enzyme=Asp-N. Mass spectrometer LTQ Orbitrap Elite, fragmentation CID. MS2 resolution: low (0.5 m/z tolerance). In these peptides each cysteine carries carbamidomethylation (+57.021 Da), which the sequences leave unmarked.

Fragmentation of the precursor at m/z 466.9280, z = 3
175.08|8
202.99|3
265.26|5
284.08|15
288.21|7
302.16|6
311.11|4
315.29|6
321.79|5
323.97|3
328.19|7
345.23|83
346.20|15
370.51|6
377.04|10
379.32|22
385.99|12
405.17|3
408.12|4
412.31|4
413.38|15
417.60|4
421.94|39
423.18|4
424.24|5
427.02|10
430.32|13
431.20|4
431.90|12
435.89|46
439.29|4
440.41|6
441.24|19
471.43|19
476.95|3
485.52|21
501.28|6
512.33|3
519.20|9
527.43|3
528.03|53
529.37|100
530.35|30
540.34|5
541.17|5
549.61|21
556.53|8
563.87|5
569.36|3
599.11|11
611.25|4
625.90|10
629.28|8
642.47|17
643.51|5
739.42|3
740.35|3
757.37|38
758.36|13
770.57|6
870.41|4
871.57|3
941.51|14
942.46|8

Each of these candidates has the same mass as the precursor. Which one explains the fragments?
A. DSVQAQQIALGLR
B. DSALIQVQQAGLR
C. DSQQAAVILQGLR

Candidate A. Ion matches (b and y): 20 for A, 7 for B and 7 for C.

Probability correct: 0.99
Annotated peaks:
- 288.21: y2
- 345.23: y3
- 529.37: y5
- 265.26: y5(2+)
- 642.47: y6
- 321.79: y6(2+)
- 770.57: y7
- 385.99: y7(2+)
- 485.52: y9(2+)
- 549.61: y10(2+)
- 599.11: y11(2+)
- 302.16: b3
- 430.32: b4
- 501.28: b5
- 629.28: b6
- 315.29: b6(2+)
- 757.37: b7
- 379.32: b7(2+)
- 870.41: b8
- 435.89: b8(2+)
- 941.51: b9
- 471.43: b9(2+)
- 528.03: b10(2+)
- 328.19: y3-NH3
- 512.33: y5-NH3
- 284.08: b3-H2O
- 412.31: b4-H2O
- 740.35: b7-NH3
- 427.02: b8-H2O(2+)
- 431.20: b4 iso1
- 530.35: y5 iso1
- 643.51: y6 iso1
- 758.36: b7 iso1
- 942.46: b9 iso1